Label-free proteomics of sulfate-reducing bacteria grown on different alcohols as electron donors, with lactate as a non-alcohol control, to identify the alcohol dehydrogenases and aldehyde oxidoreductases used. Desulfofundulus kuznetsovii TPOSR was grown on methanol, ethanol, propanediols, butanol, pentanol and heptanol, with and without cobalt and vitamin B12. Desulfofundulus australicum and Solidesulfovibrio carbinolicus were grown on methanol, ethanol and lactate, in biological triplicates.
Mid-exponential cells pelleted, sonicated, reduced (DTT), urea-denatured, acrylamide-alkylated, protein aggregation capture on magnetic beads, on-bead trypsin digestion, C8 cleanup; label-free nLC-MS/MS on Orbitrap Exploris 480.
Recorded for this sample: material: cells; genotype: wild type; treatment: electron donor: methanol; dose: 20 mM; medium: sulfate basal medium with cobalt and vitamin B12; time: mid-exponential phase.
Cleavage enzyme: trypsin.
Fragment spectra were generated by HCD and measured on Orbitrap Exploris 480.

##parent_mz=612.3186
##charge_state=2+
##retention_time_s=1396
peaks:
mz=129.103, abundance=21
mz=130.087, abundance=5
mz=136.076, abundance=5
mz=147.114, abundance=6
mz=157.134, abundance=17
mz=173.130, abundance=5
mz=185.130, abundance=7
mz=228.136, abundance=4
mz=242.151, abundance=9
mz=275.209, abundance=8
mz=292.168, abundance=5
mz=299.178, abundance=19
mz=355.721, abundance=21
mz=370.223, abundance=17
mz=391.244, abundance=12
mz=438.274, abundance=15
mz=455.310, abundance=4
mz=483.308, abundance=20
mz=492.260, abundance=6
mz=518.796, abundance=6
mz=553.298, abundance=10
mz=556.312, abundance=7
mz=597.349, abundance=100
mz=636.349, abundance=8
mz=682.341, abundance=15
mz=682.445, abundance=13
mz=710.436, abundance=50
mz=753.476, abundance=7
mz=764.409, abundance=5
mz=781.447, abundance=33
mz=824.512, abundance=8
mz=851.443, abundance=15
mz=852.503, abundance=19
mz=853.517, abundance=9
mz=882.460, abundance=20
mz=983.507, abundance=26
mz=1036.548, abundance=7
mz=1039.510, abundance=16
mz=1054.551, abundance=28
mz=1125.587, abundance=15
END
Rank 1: ALGMSQANIYR (confidence 90%)
PTMs: none
Error: +8.0 ppm
Explained intensity: 13%
Protein: TetR/AcrR family transcriptional regulator (C3Y92_16860, A0A4P6HNJ2)
Labelled peaks: a2 (157.134); y9 (1039.510); y7 (851.443); b3 (242.151); y5 (636.349); b2 (185.130); imm Y (136.076); y6 (764.409)
Likely co-fragmented peptide: RVNINIAATTVEDYKK [z=3] - y1 (147.114); y2 (275.209); b3 (370.223); y3 (438.274); b4 (483.308); y4 (553.298); b5 (597.349); y5 (682.341); b6 (710.436); y7 (882.460); y8 (983.507); y9 (1054.551); y10 (1125.587)